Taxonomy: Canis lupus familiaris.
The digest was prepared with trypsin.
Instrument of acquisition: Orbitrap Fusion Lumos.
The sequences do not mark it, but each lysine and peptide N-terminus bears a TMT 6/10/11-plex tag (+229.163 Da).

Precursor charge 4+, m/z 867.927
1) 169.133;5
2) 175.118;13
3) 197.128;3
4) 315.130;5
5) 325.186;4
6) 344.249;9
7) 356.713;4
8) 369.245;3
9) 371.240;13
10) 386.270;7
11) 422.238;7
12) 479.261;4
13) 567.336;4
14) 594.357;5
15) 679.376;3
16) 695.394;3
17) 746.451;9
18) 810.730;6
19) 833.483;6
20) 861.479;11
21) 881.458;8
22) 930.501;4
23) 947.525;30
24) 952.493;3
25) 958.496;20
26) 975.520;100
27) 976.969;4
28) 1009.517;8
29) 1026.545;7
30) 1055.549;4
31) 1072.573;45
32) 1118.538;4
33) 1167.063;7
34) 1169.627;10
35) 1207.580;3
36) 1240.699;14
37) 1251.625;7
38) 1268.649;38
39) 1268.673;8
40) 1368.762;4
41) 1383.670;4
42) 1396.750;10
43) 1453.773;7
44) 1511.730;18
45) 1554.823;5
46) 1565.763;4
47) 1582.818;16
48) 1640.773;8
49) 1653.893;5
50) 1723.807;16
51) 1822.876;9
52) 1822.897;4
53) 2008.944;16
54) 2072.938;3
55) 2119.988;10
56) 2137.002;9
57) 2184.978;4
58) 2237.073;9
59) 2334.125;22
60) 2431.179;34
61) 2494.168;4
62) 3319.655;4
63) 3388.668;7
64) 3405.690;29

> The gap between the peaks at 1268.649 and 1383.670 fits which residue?
Gap of 115.021 observed, consistent with residue mass 115.027 for aspartate (D).

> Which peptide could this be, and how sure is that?
RPQYSNPPVQGEVM[Oxidation]EGADNQGAGEQGRPVR [99%]

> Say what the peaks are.
975.520 b6+, 1072.573 b7+, 1268.649 y12+, 947.525 a6+, 958.496 b6-NH3+, 1511.730 y15+, 2008.944 y20-CH4SO+, 1723.807 y17-CH4SO+, 1582.818 b12+, 371.240 y3+, 175.118 y1+, 861.479 b5+, 1169.627 b8+, 1396.750 b10+, 2137.002 y21-CH4SO+, 1822.876 y18-CH4SO+, 1640.773 y16+, 1009.517 y10-NH3+, 881.458 y8-NH3+, 386.270 b1+, 1251.625 y12-NH3+, 1453.773 b11+, 1026.545 y10+, 422.238 b5-H2O++, 833.483 a5+, 169.133 int. PV-CO, 594.357 b3-NH3+, 315.130 int. QGE, 1554.823 a12+, 567.336 y5-NH3+, 1368.762 a10+, 1383.670 y13+, 479.261 b6-H2O++, 2494.168 y24+, 1055.549 b7-NH3+, 356.713 y6++, 325.186 int. PVQ, 2072.938 y20+, 952.493 y9-NH3+, 695.394 y6-NH3+, 197.128 int. PV

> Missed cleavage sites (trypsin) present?
The peptide contains none.

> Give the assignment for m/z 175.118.
m/z 175.118 is due to y1+, that is, the last residue (R), charge 1+.

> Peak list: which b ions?
b1, b5, b6, b7, b8, b10, b11 and b12.

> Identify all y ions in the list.
y1, y3, y6, y10, y12, y13, y15, y16, y20 and y24.